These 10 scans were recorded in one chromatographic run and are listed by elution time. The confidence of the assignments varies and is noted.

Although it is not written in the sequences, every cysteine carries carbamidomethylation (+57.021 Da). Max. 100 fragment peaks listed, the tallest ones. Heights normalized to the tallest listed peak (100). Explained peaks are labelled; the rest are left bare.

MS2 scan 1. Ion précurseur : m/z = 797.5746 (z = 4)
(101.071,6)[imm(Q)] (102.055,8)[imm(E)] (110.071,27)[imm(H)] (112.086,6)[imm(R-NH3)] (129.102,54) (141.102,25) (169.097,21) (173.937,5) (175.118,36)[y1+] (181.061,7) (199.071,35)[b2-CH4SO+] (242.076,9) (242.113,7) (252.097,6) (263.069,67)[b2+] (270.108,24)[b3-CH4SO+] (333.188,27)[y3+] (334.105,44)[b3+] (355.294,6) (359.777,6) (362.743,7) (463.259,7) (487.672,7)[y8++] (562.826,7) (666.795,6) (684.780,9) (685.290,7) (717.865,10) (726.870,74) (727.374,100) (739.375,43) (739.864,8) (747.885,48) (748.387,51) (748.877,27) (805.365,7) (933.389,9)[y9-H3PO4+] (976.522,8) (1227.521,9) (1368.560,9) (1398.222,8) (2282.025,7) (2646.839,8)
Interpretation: M[+15.9949]DAPASGSACSGLNKQEPGGSHGS[+79.9663]ETEDTGR as its M+1 isotope (weak); else M[+15.9949]DAPASGSACSGLNKQEPGGSHGSET[+79.9663]EDTGR as its M+1 isotope (very weak); else M[+15.9949]DAPASGSACSGLNKQEPGGS[+79.9663]HGSETEDTGR as its M+1 isotope (very weak)
Observed mass: 3186.269 Da (M+1 peak)

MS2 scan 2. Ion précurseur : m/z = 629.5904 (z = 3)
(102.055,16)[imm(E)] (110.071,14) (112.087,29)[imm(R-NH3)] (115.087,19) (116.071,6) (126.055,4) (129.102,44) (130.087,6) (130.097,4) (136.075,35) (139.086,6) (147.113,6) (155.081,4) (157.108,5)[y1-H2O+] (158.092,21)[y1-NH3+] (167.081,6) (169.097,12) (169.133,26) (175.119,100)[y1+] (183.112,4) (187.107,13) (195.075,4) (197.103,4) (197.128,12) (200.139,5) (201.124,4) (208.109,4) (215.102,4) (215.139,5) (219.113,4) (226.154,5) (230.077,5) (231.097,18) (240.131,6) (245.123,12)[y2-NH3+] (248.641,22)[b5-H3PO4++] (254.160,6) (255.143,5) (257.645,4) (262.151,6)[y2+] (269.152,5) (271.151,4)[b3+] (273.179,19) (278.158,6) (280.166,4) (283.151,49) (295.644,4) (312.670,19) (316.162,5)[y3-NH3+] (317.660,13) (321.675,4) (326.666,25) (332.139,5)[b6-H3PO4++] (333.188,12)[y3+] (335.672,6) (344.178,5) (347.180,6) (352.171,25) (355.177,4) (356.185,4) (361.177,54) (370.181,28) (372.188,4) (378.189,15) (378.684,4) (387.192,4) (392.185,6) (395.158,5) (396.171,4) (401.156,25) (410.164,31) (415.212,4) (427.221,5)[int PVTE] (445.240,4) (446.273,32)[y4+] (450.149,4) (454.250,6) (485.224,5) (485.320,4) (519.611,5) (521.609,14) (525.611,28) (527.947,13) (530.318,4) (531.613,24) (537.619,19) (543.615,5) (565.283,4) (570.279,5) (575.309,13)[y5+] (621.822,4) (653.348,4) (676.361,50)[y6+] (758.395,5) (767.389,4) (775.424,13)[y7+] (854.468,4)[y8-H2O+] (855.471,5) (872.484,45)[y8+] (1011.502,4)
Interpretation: GGRS[+79.9663]RS[+79.9663]SS[+79.9663]PVTELASR (moderate); else GGRS[+79.9663]RSS[+79.9663]S[+79.9663]PVTELASR (very weak); else GGRSRS[+79.9663]S[+79.9663]S[+79.9663]PVTELASR (very weak); else GGRS[+79.9663]RS[+79.9663]S[+79.9663]SPVTELASR (very weak)
Observed mass: 1885.749 Da

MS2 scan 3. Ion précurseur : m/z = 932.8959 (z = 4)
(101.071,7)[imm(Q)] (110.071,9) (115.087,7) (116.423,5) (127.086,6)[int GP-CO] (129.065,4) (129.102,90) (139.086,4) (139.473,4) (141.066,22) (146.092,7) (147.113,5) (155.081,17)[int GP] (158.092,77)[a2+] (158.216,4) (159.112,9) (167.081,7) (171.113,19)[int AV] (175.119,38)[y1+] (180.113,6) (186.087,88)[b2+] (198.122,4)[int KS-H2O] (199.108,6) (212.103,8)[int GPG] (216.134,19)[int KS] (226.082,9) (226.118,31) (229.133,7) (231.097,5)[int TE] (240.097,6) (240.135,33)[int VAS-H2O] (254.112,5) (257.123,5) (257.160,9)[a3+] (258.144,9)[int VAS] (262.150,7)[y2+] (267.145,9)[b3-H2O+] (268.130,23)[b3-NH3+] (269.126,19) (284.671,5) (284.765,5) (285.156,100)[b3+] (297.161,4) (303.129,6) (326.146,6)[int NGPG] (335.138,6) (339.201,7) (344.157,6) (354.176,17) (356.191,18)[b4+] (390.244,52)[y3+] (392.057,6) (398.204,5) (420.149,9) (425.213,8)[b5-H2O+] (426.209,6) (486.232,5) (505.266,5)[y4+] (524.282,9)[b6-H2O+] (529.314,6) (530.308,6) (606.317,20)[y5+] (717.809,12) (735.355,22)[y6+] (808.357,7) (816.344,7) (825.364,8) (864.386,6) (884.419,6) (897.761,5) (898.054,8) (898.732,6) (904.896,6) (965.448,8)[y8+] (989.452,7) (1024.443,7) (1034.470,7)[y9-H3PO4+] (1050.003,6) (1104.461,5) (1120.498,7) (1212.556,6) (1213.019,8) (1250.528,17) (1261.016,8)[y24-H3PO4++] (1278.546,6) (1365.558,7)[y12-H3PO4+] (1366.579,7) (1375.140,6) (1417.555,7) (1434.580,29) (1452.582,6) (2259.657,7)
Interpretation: NAVASVQNGPGGGPSSSSIGSAS[+79.9663]KSDESS[+79.9663]TEETDKSR as its M+1 isotope (very weak); else NAVASVQNGPGGGPSSSSIGS[+79.9663]ASKSDESS[+79.9663]TEETDKSR as its M+1 isotope (very weak); else NAVASVQNGPGGGPSSSS[+79.9663]IGSASKSDESS[+79.9663]TEETDKSR as its M+1 isotope (very weak); else NAVASVQNGPGGGPSSS[+79.9663]SIGSASKSDESS[+79.9663]TEETDKSR as its M+1 isotope (very weak)
Observed mass: 3727.554 Da (M+1 peak)

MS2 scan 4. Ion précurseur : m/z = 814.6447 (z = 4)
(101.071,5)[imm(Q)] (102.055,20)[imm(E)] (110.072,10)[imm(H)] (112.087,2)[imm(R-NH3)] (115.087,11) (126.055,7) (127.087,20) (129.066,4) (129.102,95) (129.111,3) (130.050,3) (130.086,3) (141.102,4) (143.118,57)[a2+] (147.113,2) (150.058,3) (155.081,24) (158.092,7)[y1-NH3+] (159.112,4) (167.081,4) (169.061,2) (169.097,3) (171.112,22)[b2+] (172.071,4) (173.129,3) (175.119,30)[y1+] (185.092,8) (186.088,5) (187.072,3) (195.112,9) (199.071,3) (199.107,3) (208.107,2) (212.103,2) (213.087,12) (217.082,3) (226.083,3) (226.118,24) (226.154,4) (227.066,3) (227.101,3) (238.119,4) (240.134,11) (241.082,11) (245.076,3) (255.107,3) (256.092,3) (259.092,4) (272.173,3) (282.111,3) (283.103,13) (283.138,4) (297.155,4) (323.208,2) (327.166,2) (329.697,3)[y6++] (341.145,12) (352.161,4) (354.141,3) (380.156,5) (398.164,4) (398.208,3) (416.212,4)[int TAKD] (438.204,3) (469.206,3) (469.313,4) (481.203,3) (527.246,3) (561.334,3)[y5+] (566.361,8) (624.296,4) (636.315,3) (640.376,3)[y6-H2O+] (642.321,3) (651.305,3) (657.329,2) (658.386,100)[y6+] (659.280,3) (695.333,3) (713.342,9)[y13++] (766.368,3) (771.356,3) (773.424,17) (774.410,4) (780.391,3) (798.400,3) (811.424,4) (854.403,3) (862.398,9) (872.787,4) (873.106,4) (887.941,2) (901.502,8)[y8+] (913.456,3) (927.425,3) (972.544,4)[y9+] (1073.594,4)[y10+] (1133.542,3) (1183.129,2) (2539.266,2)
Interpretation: GLEGNANSPAHLRGPEQTS[+79.9663]GQTAKDPSVSIR as its M+1 isotope (weak); else GLEGNANS[+79.9663]PAHLRGPEQTSGQTAKDPSVSIR as its M+1 isotope (very weak)
Observed mass: 3254.550 Da (M+1 peak)

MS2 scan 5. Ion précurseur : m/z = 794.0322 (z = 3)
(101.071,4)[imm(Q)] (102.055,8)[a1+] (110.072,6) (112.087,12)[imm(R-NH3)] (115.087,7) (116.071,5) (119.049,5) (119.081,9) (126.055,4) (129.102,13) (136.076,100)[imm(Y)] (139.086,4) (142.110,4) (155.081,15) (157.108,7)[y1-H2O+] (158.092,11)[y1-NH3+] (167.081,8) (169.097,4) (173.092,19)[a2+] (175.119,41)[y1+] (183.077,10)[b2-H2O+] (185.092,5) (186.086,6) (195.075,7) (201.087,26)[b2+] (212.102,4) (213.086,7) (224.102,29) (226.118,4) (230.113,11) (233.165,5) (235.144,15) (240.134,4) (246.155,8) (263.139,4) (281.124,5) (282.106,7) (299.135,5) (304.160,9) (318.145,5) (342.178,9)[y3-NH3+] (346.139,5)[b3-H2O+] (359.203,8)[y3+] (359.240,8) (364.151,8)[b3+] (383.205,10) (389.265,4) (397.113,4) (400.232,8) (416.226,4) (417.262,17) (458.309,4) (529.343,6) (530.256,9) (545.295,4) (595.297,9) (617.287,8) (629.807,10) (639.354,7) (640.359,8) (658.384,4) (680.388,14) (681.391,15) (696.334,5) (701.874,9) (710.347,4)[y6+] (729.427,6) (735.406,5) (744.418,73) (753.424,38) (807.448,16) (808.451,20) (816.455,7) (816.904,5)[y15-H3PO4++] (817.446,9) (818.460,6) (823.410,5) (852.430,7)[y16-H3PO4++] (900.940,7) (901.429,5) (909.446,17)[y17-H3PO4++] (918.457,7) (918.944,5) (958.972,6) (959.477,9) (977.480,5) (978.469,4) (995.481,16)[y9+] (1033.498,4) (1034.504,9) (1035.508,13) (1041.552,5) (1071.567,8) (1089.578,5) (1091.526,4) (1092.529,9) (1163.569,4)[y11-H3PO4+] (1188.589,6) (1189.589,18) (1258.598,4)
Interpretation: EAYVNANQARVS[+79.9663]PSTSYTPSR as its M+2 isotope (weak)
Observed mass: 2379.075 Da (M+2 peak)

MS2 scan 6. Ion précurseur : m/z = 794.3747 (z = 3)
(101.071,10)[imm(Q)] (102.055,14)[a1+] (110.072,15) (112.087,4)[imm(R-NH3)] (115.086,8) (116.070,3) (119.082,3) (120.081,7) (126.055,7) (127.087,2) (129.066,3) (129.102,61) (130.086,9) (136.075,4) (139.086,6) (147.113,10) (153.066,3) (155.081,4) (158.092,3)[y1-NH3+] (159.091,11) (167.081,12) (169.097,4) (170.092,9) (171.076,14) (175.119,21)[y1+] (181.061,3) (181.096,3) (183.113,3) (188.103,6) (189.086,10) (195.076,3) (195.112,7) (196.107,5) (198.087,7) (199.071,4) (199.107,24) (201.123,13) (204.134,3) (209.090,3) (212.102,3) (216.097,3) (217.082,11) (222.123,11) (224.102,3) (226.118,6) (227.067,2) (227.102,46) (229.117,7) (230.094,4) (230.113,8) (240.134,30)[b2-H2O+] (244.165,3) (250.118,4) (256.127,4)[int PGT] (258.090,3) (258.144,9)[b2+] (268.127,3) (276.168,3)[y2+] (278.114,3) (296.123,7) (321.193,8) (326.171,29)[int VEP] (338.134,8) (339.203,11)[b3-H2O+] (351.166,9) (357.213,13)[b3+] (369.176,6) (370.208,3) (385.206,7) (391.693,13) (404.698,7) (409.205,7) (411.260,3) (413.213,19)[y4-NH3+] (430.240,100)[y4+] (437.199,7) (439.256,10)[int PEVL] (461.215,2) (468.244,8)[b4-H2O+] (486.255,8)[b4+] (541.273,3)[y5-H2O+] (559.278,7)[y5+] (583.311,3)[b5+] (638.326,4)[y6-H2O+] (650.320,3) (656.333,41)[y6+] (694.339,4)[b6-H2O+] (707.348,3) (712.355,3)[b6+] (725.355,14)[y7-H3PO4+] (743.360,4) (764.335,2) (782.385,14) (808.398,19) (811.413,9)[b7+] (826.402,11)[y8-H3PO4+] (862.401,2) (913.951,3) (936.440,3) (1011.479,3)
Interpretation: EKVEPEVLSTDTQTS[+79.9663]PEPGTR as its M+1 isotope (moderate); else EKVEPEVLSTDTQT[+79.9663]SPEPGTR as its M+1 isotope (very weak)
Observed mass: 2380.102 Da (M+1 peak)

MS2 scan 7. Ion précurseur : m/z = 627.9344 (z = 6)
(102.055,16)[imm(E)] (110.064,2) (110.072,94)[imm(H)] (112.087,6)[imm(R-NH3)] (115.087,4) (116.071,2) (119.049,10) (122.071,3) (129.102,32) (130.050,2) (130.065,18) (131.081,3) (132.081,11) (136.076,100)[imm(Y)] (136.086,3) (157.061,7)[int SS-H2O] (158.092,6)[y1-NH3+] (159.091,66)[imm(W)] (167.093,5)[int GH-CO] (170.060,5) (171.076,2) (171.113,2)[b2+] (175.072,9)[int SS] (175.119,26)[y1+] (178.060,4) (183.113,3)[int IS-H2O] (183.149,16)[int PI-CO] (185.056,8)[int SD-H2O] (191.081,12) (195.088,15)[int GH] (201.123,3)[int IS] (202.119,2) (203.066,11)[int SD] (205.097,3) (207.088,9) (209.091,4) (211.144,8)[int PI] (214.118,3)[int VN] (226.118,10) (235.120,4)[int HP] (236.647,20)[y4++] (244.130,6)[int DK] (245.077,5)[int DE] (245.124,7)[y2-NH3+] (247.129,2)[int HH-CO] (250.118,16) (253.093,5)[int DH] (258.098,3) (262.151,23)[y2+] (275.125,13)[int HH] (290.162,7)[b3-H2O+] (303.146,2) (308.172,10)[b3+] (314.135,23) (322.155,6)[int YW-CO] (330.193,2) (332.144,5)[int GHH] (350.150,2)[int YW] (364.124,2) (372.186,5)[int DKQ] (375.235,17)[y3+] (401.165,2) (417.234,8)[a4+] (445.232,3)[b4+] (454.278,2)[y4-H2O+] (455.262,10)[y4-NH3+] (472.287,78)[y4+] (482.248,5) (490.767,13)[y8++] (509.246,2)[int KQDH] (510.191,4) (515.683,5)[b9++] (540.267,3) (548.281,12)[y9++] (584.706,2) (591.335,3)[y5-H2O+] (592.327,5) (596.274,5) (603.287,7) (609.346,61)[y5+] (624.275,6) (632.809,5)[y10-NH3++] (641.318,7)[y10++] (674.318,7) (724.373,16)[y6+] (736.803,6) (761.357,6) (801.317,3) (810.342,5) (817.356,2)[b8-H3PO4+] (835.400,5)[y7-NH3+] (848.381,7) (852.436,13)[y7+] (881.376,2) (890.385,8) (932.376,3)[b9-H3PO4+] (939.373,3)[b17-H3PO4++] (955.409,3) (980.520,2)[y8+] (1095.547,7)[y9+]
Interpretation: IGHHS[+79.9663]TSDDSSAYRS[+79.9663]VDEVNYWDKQDHPISR as its M+1 isotope (very weak); else IGHHS[+79.9663]TSDDS[+79.9663]SAYRSVDEVNYWDKQDHPISR as its M+1 isotope (very weak); else IGHHSTS[+79.9663]DDSSAYRS[+79.9663]VDEVNYWDKQDHPISR as its M+1 isotope (very weak); else IGHHS[+79.9663]TSDDSS[+79.9663]AYRSVDEVNYWDKQDHPISR as its M+1 isotope (very weak)
Observed mass: 3761.563 Da (M+1 peak)

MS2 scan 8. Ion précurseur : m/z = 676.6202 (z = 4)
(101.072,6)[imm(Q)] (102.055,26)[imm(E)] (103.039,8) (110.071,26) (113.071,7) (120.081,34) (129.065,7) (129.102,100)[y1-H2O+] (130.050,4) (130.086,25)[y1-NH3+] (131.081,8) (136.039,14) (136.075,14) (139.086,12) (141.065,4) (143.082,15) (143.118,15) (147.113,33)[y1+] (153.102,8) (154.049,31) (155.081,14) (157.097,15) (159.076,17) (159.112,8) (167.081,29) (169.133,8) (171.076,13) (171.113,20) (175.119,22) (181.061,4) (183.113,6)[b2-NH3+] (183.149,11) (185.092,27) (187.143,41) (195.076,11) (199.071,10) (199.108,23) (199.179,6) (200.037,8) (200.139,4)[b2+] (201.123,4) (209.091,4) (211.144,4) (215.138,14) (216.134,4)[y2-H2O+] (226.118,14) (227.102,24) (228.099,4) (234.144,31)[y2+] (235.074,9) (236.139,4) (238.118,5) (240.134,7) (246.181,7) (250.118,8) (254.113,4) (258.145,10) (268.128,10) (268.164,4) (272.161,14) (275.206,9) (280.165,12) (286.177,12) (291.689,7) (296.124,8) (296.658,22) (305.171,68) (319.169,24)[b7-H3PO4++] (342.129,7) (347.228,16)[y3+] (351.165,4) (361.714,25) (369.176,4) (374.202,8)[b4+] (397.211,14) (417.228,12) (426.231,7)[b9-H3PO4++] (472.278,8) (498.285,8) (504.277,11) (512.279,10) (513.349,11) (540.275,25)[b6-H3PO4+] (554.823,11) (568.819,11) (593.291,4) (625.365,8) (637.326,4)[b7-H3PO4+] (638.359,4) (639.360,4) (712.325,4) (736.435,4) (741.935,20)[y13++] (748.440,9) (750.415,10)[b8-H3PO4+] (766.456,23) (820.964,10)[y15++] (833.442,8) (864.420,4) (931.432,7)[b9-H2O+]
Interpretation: KASSPS[+79.9663]PLTIGTPESQRKPSIILSK as its M+1 isotope (strong)
Calculated mass: 2701.4415 Da
Cleavages seen: 7 of 24
Observed mass: 2702.452 Da (M+1 peak)

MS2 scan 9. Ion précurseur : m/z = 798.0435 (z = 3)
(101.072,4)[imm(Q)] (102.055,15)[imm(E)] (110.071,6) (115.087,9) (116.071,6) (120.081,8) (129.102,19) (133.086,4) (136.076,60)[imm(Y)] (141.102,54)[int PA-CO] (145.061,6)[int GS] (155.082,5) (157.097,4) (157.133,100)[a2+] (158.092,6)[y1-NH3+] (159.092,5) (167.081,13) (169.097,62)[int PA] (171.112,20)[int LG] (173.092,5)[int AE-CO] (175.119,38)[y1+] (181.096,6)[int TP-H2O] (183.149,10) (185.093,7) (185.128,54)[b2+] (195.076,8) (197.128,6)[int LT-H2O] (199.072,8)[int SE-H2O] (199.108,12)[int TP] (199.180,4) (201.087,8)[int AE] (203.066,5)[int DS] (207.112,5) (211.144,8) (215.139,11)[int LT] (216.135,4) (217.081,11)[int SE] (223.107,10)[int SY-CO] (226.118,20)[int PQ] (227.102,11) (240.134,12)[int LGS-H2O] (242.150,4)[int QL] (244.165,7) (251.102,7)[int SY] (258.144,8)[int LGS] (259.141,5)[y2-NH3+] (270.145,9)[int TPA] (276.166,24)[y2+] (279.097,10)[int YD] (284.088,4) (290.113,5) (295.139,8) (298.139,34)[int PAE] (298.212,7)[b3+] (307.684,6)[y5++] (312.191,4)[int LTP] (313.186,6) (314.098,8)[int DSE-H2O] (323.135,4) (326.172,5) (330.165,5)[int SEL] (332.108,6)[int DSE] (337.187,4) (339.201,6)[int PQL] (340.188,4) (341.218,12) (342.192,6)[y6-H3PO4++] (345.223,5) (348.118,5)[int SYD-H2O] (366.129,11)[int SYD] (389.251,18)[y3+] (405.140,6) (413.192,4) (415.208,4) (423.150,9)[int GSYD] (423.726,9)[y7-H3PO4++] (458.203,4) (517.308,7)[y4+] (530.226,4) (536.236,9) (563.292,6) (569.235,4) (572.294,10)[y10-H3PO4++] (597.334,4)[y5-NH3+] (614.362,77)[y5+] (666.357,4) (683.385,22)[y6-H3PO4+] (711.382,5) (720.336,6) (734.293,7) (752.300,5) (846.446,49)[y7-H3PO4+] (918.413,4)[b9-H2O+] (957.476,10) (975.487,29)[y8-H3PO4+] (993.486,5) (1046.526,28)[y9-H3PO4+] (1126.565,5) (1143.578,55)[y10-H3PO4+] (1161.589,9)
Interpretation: AILGSYDSELTPAEYS[+79.9663]PQLTR as its M+1 isotope (very strong)
Calculated mass: 2390.1043 Da
Cleavages seen: 7 of 20
Observed mass: 2391.109 Da (M+1 peak)

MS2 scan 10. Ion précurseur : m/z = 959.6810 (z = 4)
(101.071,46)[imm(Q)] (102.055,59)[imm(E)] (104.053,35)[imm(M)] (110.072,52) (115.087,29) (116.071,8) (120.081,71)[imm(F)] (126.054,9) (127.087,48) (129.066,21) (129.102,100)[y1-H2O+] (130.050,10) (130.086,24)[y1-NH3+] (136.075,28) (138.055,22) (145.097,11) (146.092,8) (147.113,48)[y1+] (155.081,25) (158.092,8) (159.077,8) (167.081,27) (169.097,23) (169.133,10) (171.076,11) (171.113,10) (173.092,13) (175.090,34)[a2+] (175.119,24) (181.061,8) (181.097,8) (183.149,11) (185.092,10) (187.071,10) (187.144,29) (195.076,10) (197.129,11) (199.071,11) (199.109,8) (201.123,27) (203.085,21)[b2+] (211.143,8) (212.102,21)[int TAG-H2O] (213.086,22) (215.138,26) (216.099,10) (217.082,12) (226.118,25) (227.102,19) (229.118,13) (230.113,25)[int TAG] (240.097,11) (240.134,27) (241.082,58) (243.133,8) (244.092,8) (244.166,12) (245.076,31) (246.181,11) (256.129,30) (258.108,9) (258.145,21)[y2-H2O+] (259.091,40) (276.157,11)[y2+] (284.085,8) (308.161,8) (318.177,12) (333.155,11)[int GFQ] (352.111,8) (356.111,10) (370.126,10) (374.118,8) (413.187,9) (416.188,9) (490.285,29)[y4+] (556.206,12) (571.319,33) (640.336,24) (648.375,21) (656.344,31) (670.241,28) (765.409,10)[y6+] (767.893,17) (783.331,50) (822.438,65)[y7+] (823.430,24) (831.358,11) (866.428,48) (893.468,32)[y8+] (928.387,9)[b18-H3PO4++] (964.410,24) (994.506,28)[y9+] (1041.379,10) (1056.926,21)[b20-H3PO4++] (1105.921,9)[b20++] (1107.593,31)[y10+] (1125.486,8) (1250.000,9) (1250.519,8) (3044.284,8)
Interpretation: AMSTS[+79.9663]QS[+79.9663]PTRSQKGSSGDQEMTATLLTAGFQTLEK as its M+1 isotope (very weak); else AMS[+79.9663]TSQS[+79.9663]PTRSQKGSSGDQEMTATLLTAGFQTLEK as its M+1 isotope (very weak); else AMSTSQS[+79.9663]PTRSQKGS[+79.9663]SGDQEMTATLLTAGFQTLEK as its M+1 isotope (very weak); else AMST[+79.9663]SQS[+79.9663]PTRSQKGSSGDQEMTATLLTAGFQTLEK as its M+1 isotope (very weak)
Observed mass: 3834.695 Da (M+1 peak)

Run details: Sample: Homo sapiens. Recorded for this sample: health: multiple myeloma; strain: MM.1S; extract: phosphopeptide enrichment (Fe3+-IMAC). Digest: trypsin. Mass spectrometer Q Exactive Plus, fragmentation HCD.